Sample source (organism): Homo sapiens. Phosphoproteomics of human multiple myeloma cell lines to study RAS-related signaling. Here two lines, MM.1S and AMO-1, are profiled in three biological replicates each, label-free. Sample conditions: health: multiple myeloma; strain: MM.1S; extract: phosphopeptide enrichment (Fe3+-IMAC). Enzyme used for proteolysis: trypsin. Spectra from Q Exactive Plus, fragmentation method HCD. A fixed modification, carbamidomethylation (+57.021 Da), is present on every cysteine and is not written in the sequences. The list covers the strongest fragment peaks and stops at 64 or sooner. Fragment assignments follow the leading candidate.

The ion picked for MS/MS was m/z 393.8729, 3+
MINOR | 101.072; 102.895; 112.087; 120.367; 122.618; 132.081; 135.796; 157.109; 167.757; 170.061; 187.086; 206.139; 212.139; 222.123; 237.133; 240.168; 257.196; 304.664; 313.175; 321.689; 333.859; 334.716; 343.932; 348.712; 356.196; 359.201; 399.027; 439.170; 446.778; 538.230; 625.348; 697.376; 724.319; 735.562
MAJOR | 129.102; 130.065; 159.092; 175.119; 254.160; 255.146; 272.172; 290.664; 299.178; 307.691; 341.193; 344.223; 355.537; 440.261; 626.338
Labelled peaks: 175.119 (y1 +R); 272.172 (y2 +P); 439.170 (y3 +S(ph)); 724.319 (y5 +WV); 257.196 (b2 +KK); 129.102 (b2^2+); 321.689 (b5^2+ +QAW); 157.109 (y1-H2O); 254.160 (y2-H2O); 255.146 (y2-NH3); 341.193 (y3-H3PO4); 440.261 (y4-H3PO4); 626.338 (y5-H3PO4); 697.376 (y6-H3PO4); 240.168 (b2-NH3); 625.348 (b5-NH3); 313.175 (b5-NH3^2+); 101.072 (Imm-Q); 112.087 (Imm-R-NH3); 159.092 (Imm-W)
Sequence: KKQAWVS(ph)PR [firm, 99%]
Formula: C50H83N16O15P | Bonds covered: 6 of 8 | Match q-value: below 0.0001 | From protein: Junctional sarcoplasmic reticulum protein 1 (JSRP1, Q96MG2) | Organism: Homo sapiens | Observed mass: 1178.597 Da | Stretches of unproven order: Q3-A4